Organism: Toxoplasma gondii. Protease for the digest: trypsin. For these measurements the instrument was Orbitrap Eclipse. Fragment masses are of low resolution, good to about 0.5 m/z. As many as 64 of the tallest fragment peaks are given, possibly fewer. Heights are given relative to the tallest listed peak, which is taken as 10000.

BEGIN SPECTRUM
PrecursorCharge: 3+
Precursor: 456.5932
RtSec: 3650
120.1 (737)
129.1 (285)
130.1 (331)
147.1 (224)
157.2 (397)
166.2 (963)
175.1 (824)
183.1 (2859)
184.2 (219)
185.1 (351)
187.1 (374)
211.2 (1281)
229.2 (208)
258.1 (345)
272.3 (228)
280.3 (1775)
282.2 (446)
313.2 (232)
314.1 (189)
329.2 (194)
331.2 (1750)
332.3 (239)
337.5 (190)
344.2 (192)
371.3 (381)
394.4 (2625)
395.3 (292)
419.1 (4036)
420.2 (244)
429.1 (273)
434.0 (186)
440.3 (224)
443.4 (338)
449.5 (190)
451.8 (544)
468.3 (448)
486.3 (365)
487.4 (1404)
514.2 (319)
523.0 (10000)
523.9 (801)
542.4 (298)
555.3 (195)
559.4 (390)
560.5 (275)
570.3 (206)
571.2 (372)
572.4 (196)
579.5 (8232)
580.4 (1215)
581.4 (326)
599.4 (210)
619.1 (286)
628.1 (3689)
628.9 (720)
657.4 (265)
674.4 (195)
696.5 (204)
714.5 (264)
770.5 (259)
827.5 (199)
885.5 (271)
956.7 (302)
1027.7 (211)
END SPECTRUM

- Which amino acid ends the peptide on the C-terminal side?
  Arginine, written R.

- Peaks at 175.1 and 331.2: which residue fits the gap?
  The separation is 156.1, consistent with arginine (R) at residue mass 156.1.

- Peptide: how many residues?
  Residue count: 12.

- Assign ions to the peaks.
  166.2,y2^2+
175.1,y1
183.1,a2
211.2,b2
280.3,y4^2+
313.2,y2-18
331.2,y2
394.4,y6^2+
419.1,y11^3+
451.8,y7^2+
487.4,y8^2+
523.0,y9^2+
559.4,y4
579.5,y10^2+
628.1,y11^2+
657.4,y5-17
674.4,y5

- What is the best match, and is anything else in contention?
  LPLAADLDLDRR
Certainty: firm

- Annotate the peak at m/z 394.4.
  That's y6^2+ at m/z 394.4, in other words the last 6 residues (LDLDRR), charge 2+.

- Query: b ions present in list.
  b2.